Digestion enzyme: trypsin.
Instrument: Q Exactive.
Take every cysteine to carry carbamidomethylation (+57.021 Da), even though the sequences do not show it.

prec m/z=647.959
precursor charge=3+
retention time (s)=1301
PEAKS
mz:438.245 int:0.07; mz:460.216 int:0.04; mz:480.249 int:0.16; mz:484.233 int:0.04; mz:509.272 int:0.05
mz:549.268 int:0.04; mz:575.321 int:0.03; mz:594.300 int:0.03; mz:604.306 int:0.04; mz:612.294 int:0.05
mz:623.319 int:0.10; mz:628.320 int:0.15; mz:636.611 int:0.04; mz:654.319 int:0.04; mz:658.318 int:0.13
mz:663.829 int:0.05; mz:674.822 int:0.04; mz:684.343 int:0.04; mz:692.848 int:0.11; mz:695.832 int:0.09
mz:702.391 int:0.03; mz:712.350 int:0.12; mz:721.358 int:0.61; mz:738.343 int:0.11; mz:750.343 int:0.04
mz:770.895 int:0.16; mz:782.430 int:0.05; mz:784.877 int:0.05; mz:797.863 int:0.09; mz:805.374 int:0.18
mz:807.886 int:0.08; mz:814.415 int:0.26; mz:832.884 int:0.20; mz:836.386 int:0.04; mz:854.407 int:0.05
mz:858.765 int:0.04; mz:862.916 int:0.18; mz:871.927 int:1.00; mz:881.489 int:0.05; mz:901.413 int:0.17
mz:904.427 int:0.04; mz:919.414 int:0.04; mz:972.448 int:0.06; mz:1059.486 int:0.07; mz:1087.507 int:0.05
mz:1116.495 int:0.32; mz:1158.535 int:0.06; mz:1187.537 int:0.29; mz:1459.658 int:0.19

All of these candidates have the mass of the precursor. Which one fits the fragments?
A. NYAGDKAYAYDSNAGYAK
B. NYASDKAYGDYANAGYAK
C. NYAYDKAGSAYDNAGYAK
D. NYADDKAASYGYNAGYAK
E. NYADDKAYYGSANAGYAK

NYAYDKAGSAYDNAGYAK, option C.

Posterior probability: 0.99
Ion assignments: 509.272 -> y5+, 623.319 -> y6+, 658.318 -> y13++, 738.343 -> y7+, 832.884 -> y16++, 901.413 -> y8+, 972.448 -> y9+, 1059.486 -> y10+, 1116.495 -> y11+, 1187.537 -> y12+